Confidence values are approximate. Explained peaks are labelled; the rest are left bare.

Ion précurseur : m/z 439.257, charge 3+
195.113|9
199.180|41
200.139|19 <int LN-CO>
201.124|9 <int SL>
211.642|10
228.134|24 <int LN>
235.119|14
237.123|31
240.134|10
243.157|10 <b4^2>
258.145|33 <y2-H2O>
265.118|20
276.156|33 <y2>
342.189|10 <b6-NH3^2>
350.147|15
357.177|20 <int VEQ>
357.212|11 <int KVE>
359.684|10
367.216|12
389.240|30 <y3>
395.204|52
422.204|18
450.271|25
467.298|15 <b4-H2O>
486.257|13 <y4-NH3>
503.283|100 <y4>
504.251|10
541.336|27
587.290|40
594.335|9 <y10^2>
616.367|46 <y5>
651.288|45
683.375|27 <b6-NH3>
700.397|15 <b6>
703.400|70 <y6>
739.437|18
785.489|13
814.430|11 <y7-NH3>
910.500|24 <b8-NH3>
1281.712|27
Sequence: KKVEQSLNLEK (high, 99%)
Monoisotopic mass: 1314.7507 Da
Matched intensity: 54%
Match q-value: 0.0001
Protein: Small glutamine-rich tetratricopeptide repeat-containing protein 2 (SGT2, Q12118)
Observed mass: 1314.749 Da
Order taken from the database: K2-E4, E10-K11

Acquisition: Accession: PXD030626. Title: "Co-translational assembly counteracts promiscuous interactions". Species: Saccharomyces cerevisiae. Experimental condition: material: affinity pull-down eluate. Enzyme used for proteolysis: trypsin. Measured on Orbitrap Fusion Lumos. Fragments with a clear isotope pattern were recalculated as singly charged ions.